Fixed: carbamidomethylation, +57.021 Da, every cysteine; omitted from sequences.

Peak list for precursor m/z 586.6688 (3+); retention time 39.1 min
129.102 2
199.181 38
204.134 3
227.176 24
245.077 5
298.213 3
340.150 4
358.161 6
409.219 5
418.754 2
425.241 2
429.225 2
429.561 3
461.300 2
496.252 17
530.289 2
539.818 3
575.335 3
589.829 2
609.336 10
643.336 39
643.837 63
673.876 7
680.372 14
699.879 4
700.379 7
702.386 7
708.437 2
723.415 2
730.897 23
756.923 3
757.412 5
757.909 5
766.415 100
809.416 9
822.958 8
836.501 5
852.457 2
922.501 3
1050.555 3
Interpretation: LLAGGPAKQLEALSYAR
Certainty: 99%
Other possibilities: none in contention
Elemental formula: C79H132N22O23 | Calculated monoisotopic mass: 1756.9836 Da | Error: +0.6 ppm | Intensity explained: 67% | Precursor neutral mass: 1756.985 Da
Fragment assignments: a2 (199.181), b2 (227.176), b3 (298.213), y3 (409.219), b9^2+ (418.754), y4 (496.252), b11^2+ (539.818), b12^2+ (575.335), y10^2+ (589.829), y5 (609.336), y12^2+ (673.876), y6 (680.372), y13^2+ (702.386), b8 (708.437), y14^2+ (730.897), b15^2+ (756.923), y15-H2O^2+ (757.412), y15-NH3^2+ (757.909), y15^2+ (766.415), y7 (809.416), y16^2+ (822.958), b9 (836.501), y8 (922.501), y9 (1050.555)

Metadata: For these spectra the fragmentation method was HCD. Material: synthetic peptides.